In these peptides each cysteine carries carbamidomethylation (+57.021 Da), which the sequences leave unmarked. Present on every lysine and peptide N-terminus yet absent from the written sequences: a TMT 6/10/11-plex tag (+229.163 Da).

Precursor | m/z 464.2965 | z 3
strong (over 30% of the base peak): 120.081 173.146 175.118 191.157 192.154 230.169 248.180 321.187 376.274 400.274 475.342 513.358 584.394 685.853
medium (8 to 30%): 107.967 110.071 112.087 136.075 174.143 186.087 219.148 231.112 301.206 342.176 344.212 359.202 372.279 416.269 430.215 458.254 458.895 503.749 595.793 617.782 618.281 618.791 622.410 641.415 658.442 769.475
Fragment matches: 376.27: y(1) +K; 475.34: y(2) +V; 622.41: y(3) +F; 301.21: b(1) +A; 400.27: b(2) +V; 513.36: b(3) +L; 584.39: b(4) +A; 641.42: b(5) +G; 769.48: b(6) +Q; 372.28: a(2); 186.09: internal GQ; 120.08: F immonium; 230.17: whole tag
Best candidate: AVLAGQFVK
Confidence in the match: 99%
Modifications: only the fixed ones; Calculated monoisotopic mass: 1389.8750 Da; Error: -5.2 ppm; Intensity explained: 47%; Backbone bonds with an ion: 8 of 8; Species: Mus musculus; Neutral mass: 1389.868 Da

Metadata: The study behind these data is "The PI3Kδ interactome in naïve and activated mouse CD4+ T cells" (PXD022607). This sample is of Mus musculus origin. Conditions of this sample: material: CD4+ T cell blasts; extract: streptavidin affinity purification; mixed: p110δ-AviTag vs control pull-down, unstimulated vs TCR-stimulated. Peptides were generated by digestion with trypsin. Instrument: Q Exactive Plus; fragmentation: HCD.